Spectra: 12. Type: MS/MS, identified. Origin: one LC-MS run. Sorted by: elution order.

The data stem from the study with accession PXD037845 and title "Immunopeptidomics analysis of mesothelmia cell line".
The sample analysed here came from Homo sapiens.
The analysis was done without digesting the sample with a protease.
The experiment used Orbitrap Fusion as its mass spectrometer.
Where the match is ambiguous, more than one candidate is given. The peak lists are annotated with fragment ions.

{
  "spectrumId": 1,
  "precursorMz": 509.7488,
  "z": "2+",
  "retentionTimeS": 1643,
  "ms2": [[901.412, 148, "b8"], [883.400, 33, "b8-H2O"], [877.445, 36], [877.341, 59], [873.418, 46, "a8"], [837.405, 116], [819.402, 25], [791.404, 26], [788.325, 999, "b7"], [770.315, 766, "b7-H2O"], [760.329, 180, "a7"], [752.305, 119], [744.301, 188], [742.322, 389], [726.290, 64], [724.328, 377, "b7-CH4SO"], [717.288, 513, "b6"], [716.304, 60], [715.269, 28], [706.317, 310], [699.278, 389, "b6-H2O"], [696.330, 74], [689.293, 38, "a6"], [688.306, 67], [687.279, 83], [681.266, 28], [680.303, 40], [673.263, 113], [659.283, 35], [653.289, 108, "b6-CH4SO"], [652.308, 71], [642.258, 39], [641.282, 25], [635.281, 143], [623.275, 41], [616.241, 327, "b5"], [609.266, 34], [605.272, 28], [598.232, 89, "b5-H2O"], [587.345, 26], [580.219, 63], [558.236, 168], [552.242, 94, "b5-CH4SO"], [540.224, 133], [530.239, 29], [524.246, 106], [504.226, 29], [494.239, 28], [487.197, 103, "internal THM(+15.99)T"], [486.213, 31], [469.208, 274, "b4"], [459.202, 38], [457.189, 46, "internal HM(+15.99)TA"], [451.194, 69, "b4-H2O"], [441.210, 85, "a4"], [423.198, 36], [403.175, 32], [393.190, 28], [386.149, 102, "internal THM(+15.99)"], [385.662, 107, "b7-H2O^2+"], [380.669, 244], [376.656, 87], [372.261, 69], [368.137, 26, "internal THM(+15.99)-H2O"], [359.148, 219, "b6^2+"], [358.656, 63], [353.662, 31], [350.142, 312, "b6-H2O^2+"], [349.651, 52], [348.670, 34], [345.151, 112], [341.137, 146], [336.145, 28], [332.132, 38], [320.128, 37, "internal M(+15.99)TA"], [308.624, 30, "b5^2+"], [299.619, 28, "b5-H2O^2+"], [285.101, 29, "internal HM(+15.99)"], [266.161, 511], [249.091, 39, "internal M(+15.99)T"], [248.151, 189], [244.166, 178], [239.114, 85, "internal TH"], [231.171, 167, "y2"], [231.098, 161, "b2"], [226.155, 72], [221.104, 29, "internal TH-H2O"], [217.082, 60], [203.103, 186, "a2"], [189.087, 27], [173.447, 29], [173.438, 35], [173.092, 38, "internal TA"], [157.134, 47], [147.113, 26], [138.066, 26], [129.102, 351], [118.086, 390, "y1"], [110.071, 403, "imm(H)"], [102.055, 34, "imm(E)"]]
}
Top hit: TETHM(+15.99)TAIV (99%)
Explained intensity: 57%; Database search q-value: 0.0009; Measured neutral mass: 1017.483 Da

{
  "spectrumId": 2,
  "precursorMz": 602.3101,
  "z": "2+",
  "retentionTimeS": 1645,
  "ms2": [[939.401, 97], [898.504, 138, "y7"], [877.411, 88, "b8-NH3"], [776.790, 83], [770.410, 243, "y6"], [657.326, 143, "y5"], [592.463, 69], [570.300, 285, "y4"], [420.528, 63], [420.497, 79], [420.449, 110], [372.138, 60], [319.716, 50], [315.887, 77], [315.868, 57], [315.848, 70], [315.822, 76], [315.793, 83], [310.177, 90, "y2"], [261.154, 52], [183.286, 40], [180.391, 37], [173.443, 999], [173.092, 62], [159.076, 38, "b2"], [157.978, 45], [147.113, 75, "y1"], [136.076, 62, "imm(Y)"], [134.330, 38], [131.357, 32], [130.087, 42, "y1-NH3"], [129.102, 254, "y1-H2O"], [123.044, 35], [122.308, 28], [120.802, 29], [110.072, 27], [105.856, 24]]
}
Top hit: SAM(+15.99)KLSPYYK (99%)
Explained intensity: 38%; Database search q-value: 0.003; Measured neutral mass: 1202.606 Da

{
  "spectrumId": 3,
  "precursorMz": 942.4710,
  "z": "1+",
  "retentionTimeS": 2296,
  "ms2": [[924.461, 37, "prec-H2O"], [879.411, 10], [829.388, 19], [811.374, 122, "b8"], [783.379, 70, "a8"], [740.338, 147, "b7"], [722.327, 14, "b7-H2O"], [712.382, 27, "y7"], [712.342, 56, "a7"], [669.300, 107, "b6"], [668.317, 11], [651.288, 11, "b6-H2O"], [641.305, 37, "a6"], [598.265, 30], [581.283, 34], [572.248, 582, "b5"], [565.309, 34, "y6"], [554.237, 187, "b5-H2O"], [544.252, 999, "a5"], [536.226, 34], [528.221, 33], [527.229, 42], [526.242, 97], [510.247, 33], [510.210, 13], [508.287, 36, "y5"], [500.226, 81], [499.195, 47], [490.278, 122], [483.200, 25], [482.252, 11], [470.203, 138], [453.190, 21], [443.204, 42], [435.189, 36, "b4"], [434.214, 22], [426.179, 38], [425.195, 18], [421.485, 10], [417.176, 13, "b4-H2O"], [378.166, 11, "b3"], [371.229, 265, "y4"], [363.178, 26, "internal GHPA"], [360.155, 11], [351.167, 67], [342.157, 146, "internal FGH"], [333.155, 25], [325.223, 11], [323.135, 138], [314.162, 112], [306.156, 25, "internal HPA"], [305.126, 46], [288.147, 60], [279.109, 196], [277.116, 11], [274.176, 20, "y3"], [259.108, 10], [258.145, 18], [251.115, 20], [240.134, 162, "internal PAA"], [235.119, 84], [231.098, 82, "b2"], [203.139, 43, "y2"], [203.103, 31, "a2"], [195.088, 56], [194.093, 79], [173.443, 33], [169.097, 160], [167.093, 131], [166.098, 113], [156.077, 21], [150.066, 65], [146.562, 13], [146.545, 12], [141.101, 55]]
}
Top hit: TEFGHPAAI (99%)
Explained intensity: 57%; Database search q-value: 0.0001; Measured neutral mass: 941.464 Da

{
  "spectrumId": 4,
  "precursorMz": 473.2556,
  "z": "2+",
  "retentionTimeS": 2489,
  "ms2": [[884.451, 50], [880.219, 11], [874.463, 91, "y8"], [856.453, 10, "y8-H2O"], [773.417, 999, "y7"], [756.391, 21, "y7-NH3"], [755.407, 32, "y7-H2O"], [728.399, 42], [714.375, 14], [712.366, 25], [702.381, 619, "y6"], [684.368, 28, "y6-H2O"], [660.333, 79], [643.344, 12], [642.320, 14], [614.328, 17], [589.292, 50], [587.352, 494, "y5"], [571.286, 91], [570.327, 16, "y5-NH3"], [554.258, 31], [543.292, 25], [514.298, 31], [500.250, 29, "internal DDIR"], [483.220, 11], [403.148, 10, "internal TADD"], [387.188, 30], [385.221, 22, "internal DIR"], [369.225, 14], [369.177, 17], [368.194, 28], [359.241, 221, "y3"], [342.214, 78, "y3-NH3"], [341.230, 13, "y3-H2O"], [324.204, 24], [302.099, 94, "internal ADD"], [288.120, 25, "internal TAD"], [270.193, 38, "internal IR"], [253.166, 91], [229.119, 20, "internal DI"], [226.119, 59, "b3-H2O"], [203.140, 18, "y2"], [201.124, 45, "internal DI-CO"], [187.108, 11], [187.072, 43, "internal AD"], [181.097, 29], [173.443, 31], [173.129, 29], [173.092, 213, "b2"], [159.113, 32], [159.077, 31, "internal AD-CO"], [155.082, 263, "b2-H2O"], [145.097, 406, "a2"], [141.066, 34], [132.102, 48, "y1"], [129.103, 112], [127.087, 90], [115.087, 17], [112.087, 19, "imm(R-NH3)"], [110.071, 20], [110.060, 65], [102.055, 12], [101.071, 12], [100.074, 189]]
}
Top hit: ATADDIRAL (99%)
Explained intensity: 74%; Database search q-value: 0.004; Measured neutral mass: 944.497 Da

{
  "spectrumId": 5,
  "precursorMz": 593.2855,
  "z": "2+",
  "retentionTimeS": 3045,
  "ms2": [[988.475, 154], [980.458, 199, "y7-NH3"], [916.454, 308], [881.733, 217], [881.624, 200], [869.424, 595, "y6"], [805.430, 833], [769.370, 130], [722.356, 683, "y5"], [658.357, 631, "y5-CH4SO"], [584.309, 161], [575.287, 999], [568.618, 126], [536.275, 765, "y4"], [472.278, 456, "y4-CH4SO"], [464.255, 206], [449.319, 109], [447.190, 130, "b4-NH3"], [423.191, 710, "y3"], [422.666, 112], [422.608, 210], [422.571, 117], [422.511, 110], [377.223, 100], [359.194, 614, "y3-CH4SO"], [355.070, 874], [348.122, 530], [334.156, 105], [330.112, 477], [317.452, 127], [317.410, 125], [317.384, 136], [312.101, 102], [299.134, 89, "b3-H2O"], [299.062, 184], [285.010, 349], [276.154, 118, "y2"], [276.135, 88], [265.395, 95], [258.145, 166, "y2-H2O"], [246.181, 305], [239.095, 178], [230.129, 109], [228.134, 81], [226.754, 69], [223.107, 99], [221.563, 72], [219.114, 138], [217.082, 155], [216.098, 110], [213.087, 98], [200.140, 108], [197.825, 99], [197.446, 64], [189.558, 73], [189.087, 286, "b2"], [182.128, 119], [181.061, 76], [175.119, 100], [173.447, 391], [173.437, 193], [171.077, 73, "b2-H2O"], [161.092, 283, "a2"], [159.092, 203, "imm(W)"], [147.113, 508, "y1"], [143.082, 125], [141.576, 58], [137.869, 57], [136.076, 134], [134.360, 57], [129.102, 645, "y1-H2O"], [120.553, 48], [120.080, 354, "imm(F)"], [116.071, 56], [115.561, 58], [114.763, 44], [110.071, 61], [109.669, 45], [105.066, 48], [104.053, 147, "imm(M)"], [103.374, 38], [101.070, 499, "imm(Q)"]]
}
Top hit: TSQFWIM(+15.99)EK (99%)
Explained intensity: 43%; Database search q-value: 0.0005; Measured neutral mass: 1184.556 Da

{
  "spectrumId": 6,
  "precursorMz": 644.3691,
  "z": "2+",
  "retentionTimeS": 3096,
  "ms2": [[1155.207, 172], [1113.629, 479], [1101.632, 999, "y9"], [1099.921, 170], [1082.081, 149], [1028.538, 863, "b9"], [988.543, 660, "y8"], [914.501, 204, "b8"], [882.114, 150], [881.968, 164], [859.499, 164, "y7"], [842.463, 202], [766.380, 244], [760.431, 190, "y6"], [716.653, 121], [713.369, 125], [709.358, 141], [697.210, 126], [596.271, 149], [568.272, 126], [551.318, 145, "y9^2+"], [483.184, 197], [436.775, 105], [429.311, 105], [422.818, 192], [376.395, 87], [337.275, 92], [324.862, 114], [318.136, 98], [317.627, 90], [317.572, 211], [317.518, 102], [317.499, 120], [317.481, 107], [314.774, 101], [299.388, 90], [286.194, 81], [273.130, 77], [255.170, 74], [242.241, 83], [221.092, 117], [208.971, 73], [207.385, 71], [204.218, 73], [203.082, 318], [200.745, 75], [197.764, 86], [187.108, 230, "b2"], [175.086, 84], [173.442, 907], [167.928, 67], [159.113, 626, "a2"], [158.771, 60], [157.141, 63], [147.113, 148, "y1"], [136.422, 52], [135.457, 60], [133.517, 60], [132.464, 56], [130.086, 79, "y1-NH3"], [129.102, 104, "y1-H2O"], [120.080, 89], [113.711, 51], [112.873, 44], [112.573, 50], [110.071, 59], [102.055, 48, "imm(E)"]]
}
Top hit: SVLEVRTENLK (99%)
Explained intensity: 38%; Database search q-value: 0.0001; Measured neutral mass: 1286.724 Da

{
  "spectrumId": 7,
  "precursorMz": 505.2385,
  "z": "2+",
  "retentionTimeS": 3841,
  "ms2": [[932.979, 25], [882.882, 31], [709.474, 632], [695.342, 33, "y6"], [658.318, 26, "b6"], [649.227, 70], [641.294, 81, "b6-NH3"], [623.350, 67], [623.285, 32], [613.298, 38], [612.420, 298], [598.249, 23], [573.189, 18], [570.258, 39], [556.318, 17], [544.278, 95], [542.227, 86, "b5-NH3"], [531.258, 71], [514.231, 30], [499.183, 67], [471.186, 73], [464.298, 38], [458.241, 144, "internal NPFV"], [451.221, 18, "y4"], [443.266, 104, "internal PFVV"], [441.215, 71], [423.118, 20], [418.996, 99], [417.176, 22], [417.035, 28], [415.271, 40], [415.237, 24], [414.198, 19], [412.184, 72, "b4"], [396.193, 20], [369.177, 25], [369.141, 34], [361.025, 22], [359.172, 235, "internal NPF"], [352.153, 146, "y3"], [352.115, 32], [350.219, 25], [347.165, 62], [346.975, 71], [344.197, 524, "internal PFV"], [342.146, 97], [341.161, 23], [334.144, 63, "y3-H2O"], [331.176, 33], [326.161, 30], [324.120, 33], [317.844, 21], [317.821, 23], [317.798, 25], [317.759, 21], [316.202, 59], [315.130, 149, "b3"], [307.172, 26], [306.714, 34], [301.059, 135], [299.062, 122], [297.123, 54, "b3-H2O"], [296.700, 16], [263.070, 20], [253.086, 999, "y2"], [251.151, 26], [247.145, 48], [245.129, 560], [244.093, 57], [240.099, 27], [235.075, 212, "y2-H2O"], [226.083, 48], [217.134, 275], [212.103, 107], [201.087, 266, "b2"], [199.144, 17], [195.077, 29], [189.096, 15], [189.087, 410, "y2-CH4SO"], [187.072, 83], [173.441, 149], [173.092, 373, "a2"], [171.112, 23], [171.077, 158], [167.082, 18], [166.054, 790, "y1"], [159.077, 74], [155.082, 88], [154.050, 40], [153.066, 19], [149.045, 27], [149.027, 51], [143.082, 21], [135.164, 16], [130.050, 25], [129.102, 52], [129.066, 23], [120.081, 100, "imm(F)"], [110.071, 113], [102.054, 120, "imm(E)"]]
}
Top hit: AENPFVVSM(+15.99) (99%)
Explained intensity: 49%; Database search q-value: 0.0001; Measured neutral mass: 1008.462 Da

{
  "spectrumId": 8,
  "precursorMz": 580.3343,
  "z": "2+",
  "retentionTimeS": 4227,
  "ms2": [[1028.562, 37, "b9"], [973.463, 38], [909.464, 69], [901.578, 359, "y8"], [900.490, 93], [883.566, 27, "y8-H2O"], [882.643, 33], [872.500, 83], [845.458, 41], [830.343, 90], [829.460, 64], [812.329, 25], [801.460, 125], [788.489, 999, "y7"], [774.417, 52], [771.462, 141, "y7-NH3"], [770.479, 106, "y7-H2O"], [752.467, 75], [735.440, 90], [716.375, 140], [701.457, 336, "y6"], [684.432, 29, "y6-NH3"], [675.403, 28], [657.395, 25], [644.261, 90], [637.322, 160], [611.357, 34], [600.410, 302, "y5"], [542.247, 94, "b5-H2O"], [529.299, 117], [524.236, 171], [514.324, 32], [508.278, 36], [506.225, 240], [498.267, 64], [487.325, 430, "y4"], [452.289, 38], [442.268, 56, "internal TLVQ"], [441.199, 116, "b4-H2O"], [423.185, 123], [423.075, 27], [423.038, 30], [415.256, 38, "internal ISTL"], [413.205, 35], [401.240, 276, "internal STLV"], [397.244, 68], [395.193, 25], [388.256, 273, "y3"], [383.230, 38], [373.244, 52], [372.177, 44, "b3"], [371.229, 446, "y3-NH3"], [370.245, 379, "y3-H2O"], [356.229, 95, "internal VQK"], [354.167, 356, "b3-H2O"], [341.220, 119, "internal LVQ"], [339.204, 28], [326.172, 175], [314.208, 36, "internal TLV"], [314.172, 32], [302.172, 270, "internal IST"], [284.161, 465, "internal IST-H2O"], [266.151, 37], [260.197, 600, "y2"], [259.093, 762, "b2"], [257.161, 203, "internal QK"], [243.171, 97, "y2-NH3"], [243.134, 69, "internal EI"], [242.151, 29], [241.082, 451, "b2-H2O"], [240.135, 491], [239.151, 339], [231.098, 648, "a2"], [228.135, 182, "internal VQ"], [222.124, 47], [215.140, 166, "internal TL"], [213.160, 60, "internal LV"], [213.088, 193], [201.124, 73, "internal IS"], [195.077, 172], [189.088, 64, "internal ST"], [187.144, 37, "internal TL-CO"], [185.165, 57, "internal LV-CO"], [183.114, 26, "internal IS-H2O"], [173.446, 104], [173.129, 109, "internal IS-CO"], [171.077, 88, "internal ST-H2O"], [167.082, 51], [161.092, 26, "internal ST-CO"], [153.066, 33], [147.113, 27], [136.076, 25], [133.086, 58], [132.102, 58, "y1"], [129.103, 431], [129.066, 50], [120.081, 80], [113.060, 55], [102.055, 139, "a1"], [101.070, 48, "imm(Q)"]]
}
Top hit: EEISTLVQKL (99%)
Explained intensity: 67%; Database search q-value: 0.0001; Measured neutral mass: 1158.654 Da

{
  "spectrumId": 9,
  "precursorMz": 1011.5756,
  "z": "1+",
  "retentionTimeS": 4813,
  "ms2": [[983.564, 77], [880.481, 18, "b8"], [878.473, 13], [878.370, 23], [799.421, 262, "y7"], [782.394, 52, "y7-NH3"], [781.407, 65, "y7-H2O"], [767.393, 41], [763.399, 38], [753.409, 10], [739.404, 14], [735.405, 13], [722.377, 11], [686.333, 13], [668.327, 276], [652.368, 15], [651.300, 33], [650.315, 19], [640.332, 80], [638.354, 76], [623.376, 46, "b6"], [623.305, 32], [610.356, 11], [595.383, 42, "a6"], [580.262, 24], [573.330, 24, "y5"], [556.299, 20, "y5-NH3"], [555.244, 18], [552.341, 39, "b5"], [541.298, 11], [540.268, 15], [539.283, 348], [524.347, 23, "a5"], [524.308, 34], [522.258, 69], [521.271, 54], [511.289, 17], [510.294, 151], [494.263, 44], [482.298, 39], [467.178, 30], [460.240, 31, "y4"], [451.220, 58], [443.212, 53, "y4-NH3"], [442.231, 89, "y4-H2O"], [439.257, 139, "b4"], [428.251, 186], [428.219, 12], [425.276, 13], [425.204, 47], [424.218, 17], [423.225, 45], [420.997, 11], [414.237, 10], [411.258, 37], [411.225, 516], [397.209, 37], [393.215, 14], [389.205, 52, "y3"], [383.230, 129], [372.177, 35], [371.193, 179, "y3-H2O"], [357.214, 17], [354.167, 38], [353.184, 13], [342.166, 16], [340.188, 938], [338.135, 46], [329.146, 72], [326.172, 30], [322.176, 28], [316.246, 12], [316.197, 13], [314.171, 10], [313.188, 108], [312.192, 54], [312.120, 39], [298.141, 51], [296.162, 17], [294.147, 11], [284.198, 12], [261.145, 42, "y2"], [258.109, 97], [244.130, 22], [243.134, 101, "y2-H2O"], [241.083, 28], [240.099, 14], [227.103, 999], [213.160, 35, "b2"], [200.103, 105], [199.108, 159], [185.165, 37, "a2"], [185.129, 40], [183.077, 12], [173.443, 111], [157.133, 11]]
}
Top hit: VIPELAQEL (90%)
Explained intensity: 19%; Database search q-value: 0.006; Measured neutral mass: 1010.568 Da

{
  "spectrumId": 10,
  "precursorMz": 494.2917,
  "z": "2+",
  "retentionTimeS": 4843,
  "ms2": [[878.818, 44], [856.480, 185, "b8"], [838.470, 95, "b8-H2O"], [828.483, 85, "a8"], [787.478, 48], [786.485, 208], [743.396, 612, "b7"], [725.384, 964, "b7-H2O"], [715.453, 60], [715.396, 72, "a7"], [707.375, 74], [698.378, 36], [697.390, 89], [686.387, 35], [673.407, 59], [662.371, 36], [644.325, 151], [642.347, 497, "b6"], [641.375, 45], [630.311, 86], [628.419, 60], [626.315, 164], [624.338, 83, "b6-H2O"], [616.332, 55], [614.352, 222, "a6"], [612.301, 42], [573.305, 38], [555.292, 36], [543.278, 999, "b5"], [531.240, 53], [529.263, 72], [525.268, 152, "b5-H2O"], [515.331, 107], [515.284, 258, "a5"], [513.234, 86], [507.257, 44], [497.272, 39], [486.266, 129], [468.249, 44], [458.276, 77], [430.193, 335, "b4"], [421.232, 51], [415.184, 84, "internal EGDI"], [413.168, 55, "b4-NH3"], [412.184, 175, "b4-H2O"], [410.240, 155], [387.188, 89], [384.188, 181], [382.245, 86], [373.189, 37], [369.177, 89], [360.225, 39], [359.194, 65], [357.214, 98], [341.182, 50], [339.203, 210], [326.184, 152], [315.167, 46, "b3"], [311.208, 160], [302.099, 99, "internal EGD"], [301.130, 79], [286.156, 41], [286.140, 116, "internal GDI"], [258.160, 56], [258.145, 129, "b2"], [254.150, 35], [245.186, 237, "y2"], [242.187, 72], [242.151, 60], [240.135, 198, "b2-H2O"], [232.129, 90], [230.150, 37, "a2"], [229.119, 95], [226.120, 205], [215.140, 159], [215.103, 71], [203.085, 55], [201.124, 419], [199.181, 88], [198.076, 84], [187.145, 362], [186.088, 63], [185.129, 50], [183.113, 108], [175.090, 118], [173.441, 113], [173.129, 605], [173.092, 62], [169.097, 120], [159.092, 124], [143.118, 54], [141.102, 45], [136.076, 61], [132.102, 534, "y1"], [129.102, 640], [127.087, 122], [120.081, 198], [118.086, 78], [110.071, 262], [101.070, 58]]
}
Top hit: KEGDIVTLI (99%)
Explained intensity: 43%; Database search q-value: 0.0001; Measured neutral mass: 986.569 Da

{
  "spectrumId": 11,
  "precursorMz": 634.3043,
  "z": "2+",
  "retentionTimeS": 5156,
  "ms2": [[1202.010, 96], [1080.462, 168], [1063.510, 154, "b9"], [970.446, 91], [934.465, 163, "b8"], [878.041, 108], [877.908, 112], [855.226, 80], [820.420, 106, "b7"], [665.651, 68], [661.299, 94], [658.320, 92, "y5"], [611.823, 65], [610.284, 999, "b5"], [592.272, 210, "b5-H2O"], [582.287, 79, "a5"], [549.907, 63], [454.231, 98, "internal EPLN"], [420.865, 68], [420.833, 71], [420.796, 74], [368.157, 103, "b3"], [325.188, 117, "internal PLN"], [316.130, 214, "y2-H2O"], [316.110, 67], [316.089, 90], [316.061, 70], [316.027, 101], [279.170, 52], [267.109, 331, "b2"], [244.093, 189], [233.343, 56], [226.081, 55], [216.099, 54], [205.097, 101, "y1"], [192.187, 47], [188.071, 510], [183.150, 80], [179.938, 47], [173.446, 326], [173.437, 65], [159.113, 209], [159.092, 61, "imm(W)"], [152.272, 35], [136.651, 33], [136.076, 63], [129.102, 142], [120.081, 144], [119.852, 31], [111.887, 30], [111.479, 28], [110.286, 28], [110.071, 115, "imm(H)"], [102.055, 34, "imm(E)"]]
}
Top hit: HETLEPLNEW (99%)
Explained intensity: 45%; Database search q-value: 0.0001; Measured neutral mass: 1266.594 Da

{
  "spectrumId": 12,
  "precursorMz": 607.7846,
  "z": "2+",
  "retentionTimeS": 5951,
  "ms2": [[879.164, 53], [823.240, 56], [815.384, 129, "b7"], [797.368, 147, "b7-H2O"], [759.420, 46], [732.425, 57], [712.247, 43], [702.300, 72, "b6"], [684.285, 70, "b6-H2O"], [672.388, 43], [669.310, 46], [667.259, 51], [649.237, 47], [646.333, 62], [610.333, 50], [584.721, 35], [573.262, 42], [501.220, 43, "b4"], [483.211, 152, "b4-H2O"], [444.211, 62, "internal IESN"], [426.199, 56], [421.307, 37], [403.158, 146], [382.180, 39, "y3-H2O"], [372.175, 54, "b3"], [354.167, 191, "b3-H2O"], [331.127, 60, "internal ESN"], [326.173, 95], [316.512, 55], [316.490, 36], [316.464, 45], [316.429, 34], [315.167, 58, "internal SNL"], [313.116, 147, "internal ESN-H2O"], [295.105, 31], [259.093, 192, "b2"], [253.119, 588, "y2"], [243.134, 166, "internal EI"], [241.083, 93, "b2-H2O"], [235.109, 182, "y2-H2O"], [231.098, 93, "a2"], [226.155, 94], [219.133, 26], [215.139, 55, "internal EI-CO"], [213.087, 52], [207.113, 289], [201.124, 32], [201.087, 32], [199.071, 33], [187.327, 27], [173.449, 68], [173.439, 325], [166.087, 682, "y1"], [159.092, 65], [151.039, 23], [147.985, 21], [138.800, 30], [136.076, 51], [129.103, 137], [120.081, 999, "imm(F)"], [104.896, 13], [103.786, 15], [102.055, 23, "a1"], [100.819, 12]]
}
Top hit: EEIESNLFSF (99%)
Explained intensity: 63%; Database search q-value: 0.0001; Measured neutral mass: 1213.555 Da